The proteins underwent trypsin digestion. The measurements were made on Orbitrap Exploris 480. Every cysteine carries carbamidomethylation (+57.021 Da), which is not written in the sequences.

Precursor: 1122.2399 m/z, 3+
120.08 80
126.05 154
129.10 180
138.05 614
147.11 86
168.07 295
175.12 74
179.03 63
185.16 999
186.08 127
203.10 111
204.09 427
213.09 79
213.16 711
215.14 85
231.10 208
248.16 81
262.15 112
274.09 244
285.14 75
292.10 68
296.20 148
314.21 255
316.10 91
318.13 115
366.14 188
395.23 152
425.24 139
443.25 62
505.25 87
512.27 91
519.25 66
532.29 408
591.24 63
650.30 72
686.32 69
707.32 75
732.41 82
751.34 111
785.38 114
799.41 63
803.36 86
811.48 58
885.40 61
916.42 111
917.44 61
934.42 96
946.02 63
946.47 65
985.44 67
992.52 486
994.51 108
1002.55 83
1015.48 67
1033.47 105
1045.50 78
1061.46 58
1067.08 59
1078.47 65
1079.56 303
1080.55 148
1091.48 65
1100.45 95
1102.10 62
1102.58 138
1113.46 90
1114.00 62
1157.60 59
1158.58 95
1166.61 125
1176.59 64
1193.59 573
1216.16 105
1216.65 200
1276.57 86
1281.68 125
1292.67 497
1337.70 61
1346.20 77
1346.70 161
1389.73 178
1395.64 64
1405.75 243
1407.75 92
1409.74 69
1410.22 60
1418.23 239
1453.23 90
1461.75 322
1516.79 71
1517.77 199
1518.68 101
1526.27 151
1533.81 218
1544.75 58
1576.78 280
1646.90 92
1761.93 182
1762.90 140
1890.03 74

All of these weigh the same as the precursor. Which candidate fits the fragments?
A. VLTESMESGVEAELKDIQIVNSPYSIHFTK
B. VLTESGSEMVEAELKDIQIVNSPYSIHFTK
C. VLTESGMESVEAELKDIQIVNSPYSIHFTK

VLTESGSEMVEAELKDIQIVNSPYSIHFTK, option B.

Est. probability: 99%
Annotated peaks: 185.16 a2, 213.16 b2, 1193.59 y10, 1292.67 y11, 992.52 y8, 532.29 y4, 1461.75 y26^2, 1079.56 y9, 1576.78 y28^2, 314.21 b3, 1405.75 y12, 1418.23 y25^2, 1533.81 y13, 231.10 internal-TE, 1517.77 y27-NH3^2, 1761.93 y15, 129.10 y1-H2O, 1389.73 y24^2, 1346.70 y23^2 M+1, 395.23 y3, 1526.27 y27^2, 296.20 b3-H2O, 425.24 b4-H2O, 1281.68 y22^2, 1166.61 y20^2, 318.13 internal-TES, 785.38 b8-H2O, 916.42 b9-H2O, 203.10 internal-TE-CO, 1033.47 b10, 1216.16 y21^2, 934.42 b9, 1646.90 y14, 512.27 b5-H2O, 1453.23 y26-NH3^2, 147.11 y1, 215.14 internal-LT, 732.41 y6, 248.16 y2, 120.08 immonium F, 213.09 internal-TE-H2O, 1346.20 y23^2, 285.14 internal-HF, 1890.03 y16, 1516.79 y13-NH3, 1015.48 b10-H2O, 1176.59 y10-NH3, 443.25 b4, 1102.10 y19^2, 1337.70 y23-NH3^2, 1157.60 y20-H2O^2